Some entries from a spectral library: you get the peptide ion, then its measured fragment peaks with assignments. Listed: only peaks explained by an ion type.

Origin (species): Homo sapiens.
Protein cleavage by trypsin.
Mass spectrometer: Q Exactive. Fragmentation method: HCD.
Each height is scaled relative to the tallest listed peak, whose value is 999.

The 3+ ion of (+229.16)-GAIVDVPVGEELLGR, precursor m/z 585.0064
158.092 46 y_1-NH3+
169.133 217 internal-VP-CO
175.119 87 y_1+
187.071 46 internal-GE
187.108 32 internal-VD-CO
197.129 70 internal-VP
215.103 29 internal-VD
215.114 21 y_2-NH3+
230.170 179 cleaved tag
232.140 61 y_2+
254.150 37 internal-PVG
259.092 18 internal-EE
286.139 18 internal-VGE
287.192 48 b_1+
316.113 69 internal-GEE
328.197 21 y_3-NH3+
330.234 54 a_2+
345.224 34 y_3+
358.229 145 b_2+
383.192 26 internal-PVGE
429.198 34 internal-GEEL
443.318 53 a_3+
458.308 76 y_4+
471.313 316 b_3+
485.267 25 y_9++
512.237 22 internal-PVGEE
569.338 19 y_5-H2O+
570.381 124 b_4+
587.351 90 y_5+
625.319 21 internal-PVGEEL
685.408 999 b_5+
716.392 27 y_6+
755.406 15 y_7-H2O+
756.481 29 a_6+
773.415 399 y_7+
784.476 151 b_6+
872.484 167 y_8+
951.523 20 y_9-H2O+
969.536 253 y_9+
Confidence: high

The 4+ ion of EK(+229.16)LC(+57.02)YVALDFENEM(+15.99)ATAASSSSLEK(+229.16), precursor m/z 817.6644
120.081 322 imm F
136.076 131 imm Y
155.082 89 internal-AT-H2O
173.092 105 internal-AT
230.170 535 cleaved tag
277.118 122 internal-FE
300.156 57 internal-ALD
376.276 999 y_1+
392.145 55 internal-DFE
423.169 55 internal-C(+57.02)YV
487.308 154 b_2+
505.319 879 y_2+
511.781 104 b_6++
547.300 150 b_7++
600.393 100 b_3+
603.844 178 b_8++
618.403 381 y_3+
661.355 666 b_9++
705.435 390 y_4+
734.892 191 b_10++
735.390 205 b_10++ 13C
792.467 375 y_5+
799.411 325 b_11++
879.500 251 y_6+
923.490 86 b_5+
966.532 322 y_7+
1019.549 59 y_8-H2O+
1022.555 169 b_6+
1037.570 274 y_8+
1093.593 119 b_7+
1108.608 78 y_9+
1206.676 95 b_8+
1209.653 55 y_10+
1321.710 78 b_9+
Confidence: fairly high

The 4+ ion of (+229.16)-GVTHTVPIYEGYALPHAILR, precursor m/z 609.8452
136.076 513 imm Y
175.119 122 y_1+
183.149 682 internal-PI-CO
211.144 372 internal-PI
230.171 196 cleaved tag
235.119 255 internal-PH
265.118 557 internal-YE-CO
287.192 95 b_1+
293.113 278 internal-YE
303.682 119 b_4-H2O++
305.195 151 y_5++
306.157 52 internal-PHA
312.687 422 b_4++
350.134 232 internal-YEG
353.721 122 y_6++
354.205 946 b_5-H2O++
358.265 122 a_2+
363.211 442 b_5++
374.208 114 internal-PIY
386.260 188 b_2+
401.287 101 y_3+
403.739 149 b_6-H2O++
412.745 179 b_6++
419.240 96 internal-ALPH
469.298 98 b_3-H2O+
472.325 248 y_4+
487.308 658 b_3+
517.812 125 b_8++
532.324 52 internal-PHAIL
560.272 139 internal-PIYEG
624.368 142 b_4+
689.412 55 y_6-NH3+
692.377 97 b_11++
706.437 999 y_6+
725.413 231 b_5+
806.473 154 b_6-H2O+
819.519 112 y_7+
824.481 224 b_6+
890.556 219 y_8+
1110.644 209 y_10+
1239.686 163 y_11+
1402.743 140 y_12+
1403.749 182 y_12+ 13C
Confidence: high

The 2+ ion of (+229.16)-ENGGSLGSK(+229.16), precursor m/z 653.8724
230.170 999 cleaved tag
331.218 235 a_1+
359.213 327 b_1+
376.276 308 y_1+
445.261 88 a_2+
463.309 123 y_2+
473.256 160 b_2+
520.330 335 y_3+
530.278 72 b_3+
587.299 118 b_4+
633.412 147 y_4+
644.867 164 precursor-H2O++
645.360 248 precursor-NH3++
646.335 100 a_5+
674.332 244 b_5+
720.447 103 y_5+
759.419 96 a_6+
769.410 21 b_6-H2O+
777.468 94 y_6+
787.413 149 b_6+
834.490 176 y_7+
844.434 112 b_7+
903.471 27 a_8+
931.466 102 b_8+
948.532 213 y_8+
Confidence: high

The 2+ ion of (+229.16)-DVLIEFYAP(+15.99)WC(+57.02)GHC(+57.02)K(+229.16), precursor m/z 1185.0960
230.171 405 cleaved tag
243.134 18 internal-IE
272.140 53 internal-P(+15.99)W-CO
300.135 66 internal-P(+15.99)W
345.198 722 b_1+
355.118 15 internal-C(+57.02)GH
376.276 185 y_1+
416.272 329 a_2+
444.266 762 b_2+
460.165 32 internal-P(+15.99)WC(+57.02)
529.357 138 a_3+
536.308 406 y_2+
557.351 999 b_3+
595.277 18 y_7++
595.778 20 y_7++ 13C
642.440 96 a_4+
654.248 71 internal-P(+15.99)WC(+57.02)GH
670.435 412 b_4+
673.367 180 y_3+
730.389 248 y_4+
771.484 69 a_5+
799.478 723 b_5+
814.278 46 internal-P(+15.99)WC(+57.02)GHC(+57.02)
890.419 239 y_5+
918.551 95 a_6+
946.547 386 b_6+
1076.495 56 y_6+
1081.618 90 a_7+
1109.609 198 b_7+
1180.648 174 b_8+
1189.546 759 y_7+
1260.586 110 y_8+
1423.641 79 y_9+
1570.710 59 y_10+
1682.743 35 y_11-NH3+
1699.764 48 y_11+
1700.760 63 y_11+ 13C
1812.844 40 y_12+
Confidence: fairly high